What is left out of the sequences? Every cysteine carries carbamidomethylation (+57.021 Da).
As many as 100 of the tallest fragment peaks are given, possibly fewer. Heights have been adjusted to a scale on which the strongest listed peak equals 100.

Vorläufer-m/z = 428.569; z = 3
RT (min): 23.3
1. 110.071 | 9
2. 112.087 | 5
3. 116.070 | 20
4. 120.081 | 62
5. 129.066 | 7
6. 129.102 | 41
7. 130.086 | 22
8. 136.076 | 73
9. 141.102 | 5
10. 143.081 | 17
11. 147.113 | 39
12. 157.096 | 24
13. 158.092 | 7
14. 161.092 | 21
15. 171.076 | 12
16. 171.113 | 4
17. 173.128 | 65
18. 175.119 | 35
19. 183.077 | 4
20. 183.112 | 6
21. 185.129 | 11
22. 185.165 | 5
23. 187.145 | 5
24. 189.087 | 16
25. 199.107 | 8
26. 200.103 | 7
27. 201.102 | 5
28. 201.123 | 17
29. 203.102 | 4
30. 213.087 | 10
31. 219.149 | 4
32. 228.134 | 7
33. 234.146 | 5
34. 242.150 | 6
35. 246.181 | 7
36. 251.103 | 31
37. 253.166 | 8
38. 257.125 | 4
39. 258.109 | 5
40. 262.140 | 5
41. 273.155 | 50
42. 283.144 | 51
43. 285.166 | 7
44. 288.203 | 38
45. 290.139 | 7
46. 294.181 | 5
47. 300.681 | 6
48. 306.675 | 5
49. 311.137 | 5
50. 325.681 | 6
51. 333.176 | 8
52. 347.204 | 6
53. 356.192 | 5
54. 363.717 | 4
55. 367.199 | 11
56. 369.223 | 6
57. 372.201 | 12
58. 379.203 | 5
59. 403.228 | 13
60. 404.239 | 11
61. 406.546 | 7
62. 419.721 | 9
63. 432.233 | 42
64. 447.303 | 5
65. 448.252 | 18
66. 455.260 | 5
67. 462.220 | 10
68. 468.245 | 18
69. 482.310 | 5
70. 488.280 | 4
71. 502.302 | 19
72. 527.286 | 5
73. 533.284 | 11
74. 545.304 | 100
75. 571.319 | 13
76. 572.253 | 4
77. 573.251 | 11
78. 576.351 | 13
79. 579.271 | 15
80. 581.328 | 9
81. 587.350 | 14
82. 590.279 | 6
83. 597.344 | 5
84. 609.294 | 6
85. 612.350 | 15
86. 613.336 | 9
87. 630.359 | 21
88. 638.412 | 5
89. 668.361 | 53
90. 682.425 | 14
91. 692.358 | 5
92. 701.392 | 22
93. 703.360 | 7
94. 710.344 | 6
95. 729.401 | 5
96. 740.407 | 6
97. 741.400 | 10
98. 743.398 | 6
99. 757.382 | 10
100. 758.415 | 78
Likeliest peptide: TVETLQHQLSK (prob. 0.90)
PTMs: none
Monoisotopic mass: 1282.6881 Da
Share of listed intensity explained: 16%
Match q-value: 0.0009
Neutral mass: 1282.685 Da
Residues the ladder does not order: T1-V2, E3-L5, H7-L9
Interpreted peaks: 147.113 (y1); 234.146 (y2); 612.350 (y5); 306.675 (y5++); 740.407 (y6); 201.123 (b2); 129.102 (y1-H2O); 130.086 (y1-NH3); 533.284 (y9-H2O++); 183.112 (b2-H2O); 173.128 (a2); 110.071 (imm. H)

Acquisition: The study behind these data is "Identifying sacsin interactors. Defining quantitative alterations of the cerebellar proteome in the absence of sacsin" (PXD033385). The study's record names Homo sapiens and Mus musculus. The sample: strain: C57BL/6; material: cerebellum; genotype: wild type; extract: whole tissue lysate (8 M urea); method: Orbitrap Exploris 480. Protease used: trypsin. How were the ions fragmented? By HCD.